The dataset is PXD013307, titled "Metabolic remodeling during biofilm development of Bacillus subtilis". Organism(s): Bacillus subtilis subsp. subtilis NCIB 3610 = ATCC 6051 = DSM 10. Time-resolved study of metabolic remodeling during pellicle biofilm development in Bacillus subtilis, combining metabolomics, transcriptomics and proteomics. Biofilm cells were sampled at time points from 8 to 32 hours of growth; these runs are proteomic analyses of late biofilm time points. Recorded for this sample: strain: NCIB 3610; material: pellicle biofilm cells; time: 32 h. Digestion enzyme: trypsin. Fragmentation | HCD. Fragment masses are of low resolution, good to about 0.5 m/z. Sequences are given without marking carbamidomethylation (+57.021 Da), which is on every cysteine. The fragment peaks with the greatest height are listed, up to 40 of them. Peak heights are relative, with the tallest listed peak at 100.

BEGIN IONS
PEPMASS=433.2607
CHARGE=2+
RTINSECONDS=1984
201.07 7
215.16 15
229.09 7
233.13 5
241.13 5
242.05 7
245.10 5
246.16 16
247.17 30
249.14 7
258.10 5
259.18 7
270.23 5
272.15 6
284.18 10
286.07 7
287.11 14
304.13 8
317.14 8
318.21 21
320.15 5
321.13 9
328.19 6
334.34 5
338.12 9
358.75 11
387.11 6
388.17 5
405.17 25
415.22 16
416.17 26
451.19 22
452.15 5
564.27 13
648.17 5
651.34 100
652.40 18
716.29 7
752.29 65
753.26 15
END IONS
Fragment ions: {"215.16": "b2", "284.18": "b3-H2O", "317.14": "y5-H2O^2", "320.15": "y2-H2O", "321.13": "y2-NH3", "338.12": "y2", "415.22": "b4", "451.19": "y3", "452.15": "y3+i", "564.27": "y4", "651.34": "y5", "652.40": "y5+i", "752.29": "y6", "753.26": "y6+i"}
ID: ITSILYR, probability 99%
Modifications: none
Chemical formula: C40H68N10O11
Monoisotopic mass: 864.5069 Da
Error: -0.1 ppm
Explained intensity: 55%
Bonds covered: 5 of 6
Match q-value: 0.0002
From protein: Protein translocase subunit SecY (secY, P16336)
Residues whose order the peaks leave open: Y6-R7